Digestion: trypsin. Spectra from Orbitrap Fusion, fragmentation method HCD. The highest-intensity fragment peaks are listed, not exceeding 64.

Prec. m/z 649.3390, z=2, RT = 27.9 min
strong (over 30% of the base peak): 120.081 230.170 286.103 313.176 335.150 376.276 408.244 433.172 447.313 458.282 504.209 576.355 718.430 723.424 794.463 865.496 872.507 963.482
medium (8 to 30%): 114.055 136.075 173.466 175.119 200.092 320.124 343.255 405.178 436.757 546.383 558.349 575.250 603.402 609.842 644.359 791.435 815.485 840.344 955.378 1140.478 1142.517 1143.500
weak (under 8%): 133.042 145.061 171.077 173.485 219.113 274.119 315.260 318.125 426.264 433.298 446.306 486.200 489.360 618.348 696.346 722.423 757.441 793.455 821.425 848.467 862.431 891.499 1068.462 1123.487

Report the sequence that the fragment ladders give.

Charge 2+ and m/z 649.3390 put the neutral mass of the precursor at 1296.663 Da.

y series from the C-terminal end, starting value H2O + H+ (19.018):
y1 376.276: +357.258 = K(+229.16)
y2 447.313: +71.037 = A
y3 576.355: +129.042 = E
y4 723.424: +147.069 = F
y5 794.463: +71.039 = A
y6 865.496: +71.033 = A
MH+ minus the last y ion: 432.17 = an unresolved gap

b series, reading in from the N-terminus, initial value a proton (1.007):
b1 114.055: +113.048 = A with the terminal +42.01
b2 171.077: +57.022 = G
b3 286.103: +115.026 = D
b4 433.172: +147.069 = F
b5 504.209: +71.037 = A
b6 575.250: +71.041 = A

[Acetyl]-AGDFAAFEAK[TMT6plex], calculated mass 1296.655 Da, is the peptide that was matched.

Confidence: very likely
Fragment matches: {"y1": 376.276, "y2": 447.313, "y3": 576.355, "y4": 723.424, "y5": 794.463, "y6": 865.496, "b1": 114.055, "b2": 171.077, "b3": 286.103, "b4": 433.172, "b5": 504.209, "b6": 575.250, "y3-H2O": 558.349, "y6-NH3": 848.467, "b5-H2O": 486.200, "a4": 405.178, "internal FA": 219.113, "internal GDF": 320.124, "imm F": 120.081, "cleaved tag": 230.170}